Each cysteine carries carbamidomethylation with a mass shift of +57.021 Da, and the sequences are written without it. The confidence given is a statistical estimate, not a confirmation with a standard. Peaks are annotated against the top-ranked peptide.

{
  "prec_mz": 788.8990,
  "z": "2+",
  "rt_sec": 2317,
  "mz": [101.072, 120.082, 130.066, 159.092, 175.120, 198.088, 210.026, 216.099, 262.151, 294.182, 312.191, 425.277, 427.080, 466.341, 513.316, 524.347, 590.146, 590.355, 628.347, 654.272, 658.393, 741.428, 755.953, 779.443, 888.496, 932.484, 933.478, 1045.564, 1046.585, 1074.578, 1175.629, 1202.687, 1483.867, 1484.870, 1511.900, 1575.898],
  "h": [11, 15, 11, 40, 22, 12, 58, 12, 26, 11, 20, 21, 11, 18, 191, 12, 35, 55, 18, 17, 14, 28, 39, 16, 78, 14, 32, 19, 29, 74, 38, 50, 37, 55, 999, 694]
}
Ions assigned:
175.120  y1
513.316  y4
628.347  y5
741.428  y6
888.496  y7
1074.578  y8
1175.629  y9
216.099  b2
198.088  b2-18
101.072  a1
120.082  imm F
159.092  imm W
Assignment: QSWTWFLDPQIR (confident)
Mods: none | Chemical formula: C75H105N19O19 | Calculated mass: 1575.7834 Da | Share of listed intensity explained: 19% | Cleavages seen: 8 of 11 | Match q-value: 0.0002 | Protein: Uncharacterized protein (ACA1_069210, L8HDM4) | Species: Acanthamoeba castellanii | Residues whose order the peaks leave open: Q1-S2, P9-I11

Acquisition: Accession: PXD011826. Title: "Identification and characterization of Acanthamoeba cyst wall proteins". The sample was taken from Acanthamoeba castellanii str. Neff. Experimental condition: strain: Neff; material: purified mature cyst walls. Protein cleavage by trypsin.